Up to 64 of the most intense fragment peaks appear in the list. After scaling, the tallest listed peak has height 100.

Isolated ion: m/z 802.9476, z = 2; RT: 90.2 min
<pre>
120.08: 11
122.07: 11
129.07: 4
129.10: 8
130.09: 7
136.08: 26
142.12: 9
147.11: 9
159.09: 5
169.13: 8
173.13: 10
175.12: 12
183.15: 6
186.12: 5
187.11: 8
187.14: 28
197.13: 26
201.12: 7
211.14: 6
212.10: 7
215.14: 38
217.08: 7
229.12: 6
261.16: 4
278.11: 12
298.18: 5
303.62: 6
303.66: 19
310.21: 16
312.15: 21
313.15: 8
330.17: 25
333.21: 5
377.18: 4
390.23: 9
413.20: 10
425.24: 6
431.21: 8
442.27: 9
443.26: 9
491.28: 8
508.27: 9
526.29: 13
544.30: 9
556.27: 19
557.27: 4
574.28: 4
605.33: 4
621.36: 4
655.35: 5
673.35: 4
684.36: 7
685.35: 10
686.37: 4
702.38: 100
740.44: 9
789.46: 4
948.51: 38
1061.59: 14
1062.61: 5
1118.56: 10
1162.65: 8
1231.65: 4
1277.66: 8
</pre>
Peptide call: LTLDTIFVPNTGK(+58.01)K
Assignment confidence: 0.75
Other contenders: something else - 0.25
Precursor neutral mass: 1603.881 Da
Fragment annotation:
<pre>
120.08: 11 Imm-F
122.07: 11 n/a
129.07: 4 n/a
129.10: 8 y1-H2O
130.09: 7 y1-NH3
136.08: 26 n/a
142.12: 9 n/a
147.11: 9 y1
159.09: 5 n/a
169.13: 8 n/a
173.13: 10 n/a
175.12: 12 n/a
183.15: 6 n/a
186.12: 5 n/a
187.11: 8 n/a
187.14: 28 a2
197.13: 26 b2-H2O
201.12: 7 int(LD-CO)
211.14: 6 n/a
212.10: 7 int(PN)
215.14: 38 b2
217.08: 7 int(DT)
229.12: 6 int(LD)
261.16: 4 int(IF)
278.11: 12 n/a
298.18: 5 n/a
303.62: 6 n/a
303.66: 19 n/a
310.21: 16 b3-H2O
312.15: 21 int(TLD-H2O)
313.15: 8 int(PNT)
330.17: 25 int(TLD)
333.21: 5 y2
377.18: 4 n/a
390.23: 9 y3
413.20: 10 n/a
425.24: 6 b4-H2O
431.21: 8 int(TLDT)
442.27: 9 n/a
443.26: 9 n/a
491.28: 8 y4
508.27: 9 n/a
526.29: 13 b5-H2O
544.30: 9 b5
556.27: 19 int(PNTGK(+58.01))
557.27: 4 n/a
574.28: 4 n/a
605.33: 4 y5
621.36: 4 n/a
655.35: 5 n/a
673.35: 4 n/a
684.36: 7 y6-H2O
685.35: 10 y6-NH3
686.37: 4 n/a
702.38: 100 y6
740.44: 9 n/a
789.46: 4 n/a
948.51: 38 y8
1061.59: 14 y9
1062.61: 5 n/a
1118.56: 10 n/a
1162.65: 8 y10
1231.65: 4 n/a
1277.66: 8 y11
</pre>

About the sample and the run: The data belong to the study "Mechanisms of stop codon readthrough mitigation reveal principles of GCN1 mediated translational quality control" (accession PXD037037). Species listed for the study: Caenorhabditis elegans and Homo sapiens. Enzymatic digestion was performed using trypsin. Spectra from Q Exactive HF, fragmentation method HCD.